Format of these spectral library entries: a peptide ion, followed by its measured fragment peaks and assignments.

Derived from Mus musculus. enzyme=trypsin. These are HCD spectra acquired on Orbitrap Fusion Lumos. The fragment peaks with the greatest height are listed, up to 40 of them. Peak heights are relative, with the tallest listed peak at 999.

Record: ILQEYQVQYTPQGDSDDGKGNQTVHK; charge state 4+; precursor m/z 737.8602
199.181 / 108 = a2
226.119 / 68 = internal PQ
227.176 / 47 = b2
228.135 / 51 = internal QV
284.172 / 84 = y2
292.130 / 49 = internal YQ
355.235 / 49 = b3
421.173 / 46 = internal QEY
484.282 / 58 = b4
561.599 / 293 = y16+++
595.284 / 49 = y17+++
647.343 / 53 = b5
680.349 / 65
688.853 / 97
689.340 / 100
694.337 / 47
699.664 / 46
705.340 / 125
729.340 / 274 = y14++
732.342 / 66
768.841 / 61
775.401 / 150 = b6
776.389 / 69
783.411 / 68 = y7
784.859 / 73 = y15-NH3++
793.367 / 60 = y15++
807.435 / 47
824.374 / 58
832.889 / 119 = y16-H2O++
841.895 / 999 = y16++
856.433 / 56
874.467 / 84 = b7
875.485 / 60
892.419 / 164 = y17++
964.947 / 49 = y18-H2O++
968.527 / 64 = y9
973.953 / 143 = y18++
1002.529 / 114 = b8
1029.468 / 78 = y19-NH3++
1457.671 / 49 = y14
Match probability: 99%

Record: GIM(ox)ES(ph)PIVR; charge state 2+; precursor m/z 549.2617
110.072 / 377
120.081 / 243
129.103 / 999
136.077 / 174
143.119 / 910 = a2
147.114 / 230
171.114 / 453 = b2
175.120 / 500 = y1
183.115 / 119
195.114 / 231
227.105 / 120
233.167 / 151
239.105 / 168
274.191 / 156 = y2
288.206 / 245
318.152 / 148 = b3
360.691 / 118
415.220 / 327 = y7-H3PO4++
432.210 / 362 = y7-CH4SO++
464.210 / 599 = y7++
468.274 / 164
484.330 / 766 = y4
495.943 / 125
500.774 / 125
517.263 / 260 = precursor-CH4SO++
553.353 / 440 = y5-H3PO4
584.361 / 239
596.384 / 325
651.328 / 157 = y5
682.397 / 673 = y6-H3PO4
710.394 / 184
762.366 / 181 = y6-H2O
780.382 / 181 = y6
810.388 / 228
829.435 / 352 = y7-H3PO4
835.414 / 128
836.411 / 292
863.415 / 174 = y7-CH4SO
924.453 / 122
927.418 / 336 = y7
Match probability: 99%